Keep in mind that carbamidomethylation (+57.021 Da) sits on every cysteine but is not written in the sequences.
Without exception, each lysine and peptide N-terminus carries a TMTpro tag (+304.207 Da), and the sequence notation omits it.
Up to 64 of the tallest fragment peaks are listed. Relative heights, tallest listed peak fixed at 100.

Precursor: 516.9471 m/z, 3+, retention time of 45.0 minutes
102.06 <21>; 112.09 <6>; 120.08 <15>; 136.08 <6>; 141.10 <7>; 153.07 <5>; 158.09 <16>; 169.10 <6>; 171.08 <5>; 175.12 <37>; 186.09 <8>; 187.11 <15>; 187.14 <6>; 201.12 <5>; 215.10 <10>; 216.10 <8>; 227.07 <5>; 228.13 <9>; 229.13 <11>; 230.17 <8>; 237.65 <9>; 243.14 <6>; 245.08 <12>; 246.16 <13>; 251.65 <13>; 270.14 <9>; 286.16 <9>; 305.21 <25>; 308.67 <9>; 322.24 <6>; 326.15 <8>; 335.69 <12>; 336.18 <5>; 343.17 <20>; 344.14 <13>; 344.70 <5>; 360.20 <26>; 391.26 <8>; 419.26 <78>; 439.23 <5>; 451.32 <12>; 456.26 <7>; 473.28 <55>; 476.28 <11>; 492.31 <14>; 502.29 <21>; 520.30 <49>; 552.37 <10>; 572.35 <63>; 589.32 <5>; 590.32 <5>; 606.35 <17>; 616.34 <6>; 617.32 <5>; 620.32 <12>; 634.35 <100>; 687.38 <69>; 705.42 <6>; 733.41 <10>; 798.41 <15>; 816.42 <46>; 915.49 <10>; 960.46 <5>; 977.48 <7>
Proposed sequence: NTNVEDVLNAR, 99%
Chemical formula: C58[13C]7H110N18[15N]2O23
Calculated monoisotopic mass: 1547.8228 Da
Error: -2.2 ppm
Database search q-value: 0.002
Species: Homo sapiens
Residues the ladder does not order: none
Ions assigned:
175.12 y1 +R
246.16 y2 +A
360.20 y3 +N
473.28 y4 +L
572.35 y5 +V
687.38 y6 +D
816.42 y7 +E
915.49 y8 +V
419.26 b1 +N
520.30 b2 +T
634.35 b3 +N
733.41 b4 +V
977.48 b6 +ED
158.09 y1-17
229.13 y2-17
343.17 y3-17
456.26 y4-17
798.41 y7-18
502.29 b2-18
616.34 b3-18
617.32 b3-17
960.46 b6-17
391.26 a1
492.31 a2
606.35 a3
705.42 a4
186.09 internal NA
187.11 internal DV-28
215.10 internal DV
216.10 internal TN
227.07 internal ED-18
228.13 internal LN
245.08 internal ED
344.14 internal VED
102.06 immonium E
112.09 immonium R-17
305.21 cleaved tag

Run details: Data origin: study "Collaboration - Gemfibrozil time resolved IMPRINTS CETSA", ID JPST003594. Sample species: Homo sapiens. Sample conditions: strain: PC3; fraction: 5. Protease: trypsin. Data were collected with HCD fragmentation on Q Exactive.